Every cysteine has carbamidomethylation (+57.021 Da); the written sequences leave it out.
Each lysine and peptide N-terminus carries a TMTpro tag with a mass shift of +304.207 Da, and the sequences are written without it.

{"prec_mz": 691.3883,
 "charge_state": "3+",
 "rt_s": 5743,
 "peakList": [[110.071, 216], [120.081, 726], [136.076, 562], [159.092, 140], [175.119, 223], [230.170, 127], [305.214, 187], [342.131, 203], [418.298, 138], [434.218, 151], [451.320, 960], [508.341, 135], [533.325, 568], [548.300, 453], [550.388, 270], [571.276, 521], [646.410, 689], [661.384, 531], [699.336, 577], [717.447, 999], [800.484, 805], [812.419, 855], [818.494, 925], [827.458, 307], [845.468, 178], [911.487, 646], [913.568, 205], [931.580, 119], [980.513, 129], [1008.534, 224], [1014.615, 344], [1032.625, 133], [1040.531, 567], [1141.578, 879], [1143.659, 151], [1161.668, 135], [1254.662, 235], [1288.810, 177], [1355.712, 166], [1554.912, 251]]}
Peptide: LDLATLTEVLQHQMR
Conf.: 0.99
Theoretical neutral mass: 2071.1421 Da; Precursor mass error: +0.5 ppm; Bonds covered: 13 of 14; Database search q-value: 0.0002; From protein: Arylamine N-acetyltransferase 1 (Nat1, P50297); Measured neutral mass: 2071.143 Da
Fragment ions:
b4 717.447
b5 818.494
y9 1141.578
y6 812.419
b5-H2O 800.484
b3 646.410
y7 911.487
y5 699.336
b2 533.325
y8 1040.531
y4 571.276
b7-H2O 1014.615
y10 1254.662
y1 175.119
imm H 110.071
b6-H2O 913.568
intact tag 305.214
y11 1355.712
y3 434.218
b8-H2O 1143.659
b1 418.298
b8 1161.668
b7 1032.625
b6 931.580

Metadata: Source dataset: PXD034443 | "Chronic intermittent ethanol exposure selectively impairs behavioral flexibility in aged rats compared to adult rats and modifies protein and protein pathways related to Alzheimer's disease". Sample from Rattus norvegicus. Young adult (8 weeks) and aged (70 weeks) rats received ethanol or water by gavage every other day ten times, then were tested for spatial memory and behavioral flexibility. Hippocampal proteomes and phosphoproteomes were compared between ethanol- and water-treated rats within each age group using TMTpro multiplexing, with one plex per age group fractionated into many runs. The sample was digested using trypsin. Acquisition was done on Q Exactive HF.